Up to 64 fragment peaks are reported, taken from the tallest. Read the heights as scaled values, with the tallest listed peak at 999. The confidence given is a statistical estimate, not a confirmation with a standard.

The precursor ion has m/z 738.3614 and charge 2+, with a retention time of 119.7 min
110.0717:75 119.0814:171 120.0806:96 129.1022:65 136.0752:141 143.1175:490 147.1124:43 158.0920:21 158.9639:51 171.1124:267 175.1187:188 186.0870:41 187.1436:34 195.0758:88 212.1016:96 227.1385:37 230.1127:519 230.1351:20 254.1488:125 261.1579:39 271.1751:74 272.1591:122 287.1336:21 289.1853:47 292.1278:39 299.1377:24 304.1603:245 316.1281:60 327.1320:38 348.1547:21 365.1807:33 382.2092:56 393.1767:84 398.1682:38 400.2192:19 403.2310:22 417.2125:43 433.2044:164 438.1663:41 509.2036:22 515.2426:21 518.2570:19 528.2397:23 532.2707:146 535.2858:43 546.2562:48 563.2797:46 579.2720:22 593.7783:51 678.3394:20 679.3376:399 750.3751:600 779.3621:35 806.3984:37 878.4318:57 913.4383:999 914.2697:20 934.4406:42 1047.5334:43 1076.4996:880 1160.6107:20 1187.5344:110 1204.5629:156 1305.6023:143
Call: GITQYYAFVEER
Reliability: firm
Other candidates: none close
Calculated mass: 1474.7092 Da | Mass error: -0.7 ppm | Explained intensity: 83% | Bonds covered: 10 of 11 | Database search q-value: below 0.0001 | Protein match: ATP-dependent RNA helicase DHH1 (DHH1, P39517) | Taxon: Saccharomyces cerevisiae | Precursor neutral mass: 1474.708 Da
Labelled peaks: {"913.4383": "y7", "1076.4996": "y8", "750.3751": "y6", "230.1127": "int. TQ", "143.1175": "a2", "679.3376": "y5", "171.1124": "b2", "304.1603": "y2", "175.1187": "y1", "433.2044": "y3", "1204.5629": "y9", "532.2707": "y4", "1305.6023": "y10", "136.0752": "imm(Y)", "254.1488": "b3-H2O", "272.1591": "b3", "1187.5344": "y9-NH3", "120.0806": "imm(F)", "212.1016": "int. TQ-H2O", "393.1767": "int. TQY", "382.2092": "b4-H2O", "593.7783": "y9-H2O(2+)", "546.2562": "b5-NH3", "563.2797": "b5", "535.2858": "a5", "292.1278": "int. QY", "398.1682": "int. YYA", "327.1320": "int. YY", "779.3621": "b7-H2O", "299.1377": "int. YY-CO", "158.0920": "y1-NH3", "515.2426": "y4-NH3", "287.1336": "y2-NH3", "400.2192": "b4"}

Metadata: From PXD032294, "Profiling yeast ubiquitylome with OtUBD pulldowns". Sampled organism(s): Saccharomyces cerevisiae. The sample: material: whole cell lysate, affinity pulldown eluate; medium: YPD; time: mid-exponential phase. The digesting enzyme was trypsin. What were the spectra measured on? Q Exactive.